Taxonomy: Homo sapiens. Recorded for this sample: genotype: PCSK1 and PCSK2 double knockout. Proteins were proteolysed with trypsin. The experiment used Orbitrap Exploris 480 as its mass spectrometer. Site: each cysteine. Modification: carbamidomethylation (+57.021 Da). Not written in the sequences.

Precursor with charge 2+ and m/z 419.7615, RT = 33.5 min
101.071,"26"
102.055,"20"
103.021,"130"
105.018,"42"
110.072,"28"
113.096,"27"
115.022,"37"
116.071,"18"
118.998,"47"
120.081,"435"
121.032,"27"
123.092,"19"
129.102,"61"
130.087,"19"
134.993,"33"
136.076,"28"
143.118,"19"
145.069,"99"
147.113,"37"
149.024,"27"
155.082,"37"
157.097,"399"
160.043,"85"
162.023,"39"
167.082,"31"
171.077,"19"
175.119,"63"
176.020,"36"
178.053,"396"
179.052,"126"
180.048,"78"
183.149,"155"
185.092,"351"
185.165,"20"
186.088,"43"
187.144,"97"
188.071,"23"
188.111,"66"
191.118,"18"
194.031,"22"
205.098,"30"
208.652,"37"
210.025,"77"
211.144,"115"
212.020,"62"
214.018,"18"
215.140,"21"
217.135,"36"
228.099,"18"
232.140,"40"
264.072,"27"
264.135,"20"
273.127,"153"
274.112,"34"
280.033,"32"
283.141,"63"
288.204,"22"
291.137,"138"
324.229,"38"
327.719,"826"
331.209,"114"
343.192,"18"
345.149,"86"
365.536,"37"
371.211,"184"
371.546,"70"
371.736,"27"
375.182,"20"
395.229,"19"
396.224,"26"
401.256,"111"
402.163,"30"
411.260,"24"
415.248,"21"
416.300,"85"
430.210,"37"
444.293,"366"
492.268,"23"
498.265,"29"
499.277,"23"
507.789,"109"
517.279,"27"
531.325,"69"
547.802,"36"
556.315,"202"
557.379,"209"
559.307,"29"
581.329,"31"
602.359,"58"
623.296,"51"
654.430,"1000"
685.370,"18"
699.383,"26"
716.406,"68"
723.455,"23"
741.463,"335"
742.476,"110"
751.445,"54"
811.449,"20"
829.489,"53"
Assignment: PSPLLVGR
Confidence: near certain, 99%
Modified residues: none
Calculated monoisotopic mass: 837.5072 Da
Bond coverage: 7 of 7
Neutral mass: 837.508 Da
Peaks accounted for: 157.097 = a2 | 167.082 = b2-18 | 175.119 = y1 | 183.149 = int(PL-28) | 185.092 = b2 | 211.144 = int(PL) | 232.140 = y2 | 264.135 = b3-18 | 324.229 = int(PLL) | 327.719 = y6(2+) | 331.209 = y3 | 395.229 = b4 | 411.260 = int(SPLL) | 444.293 = y4 | 557.379 = y5 | 654.430 = y6 | 723.455 = y7-18 | 741.463 = y7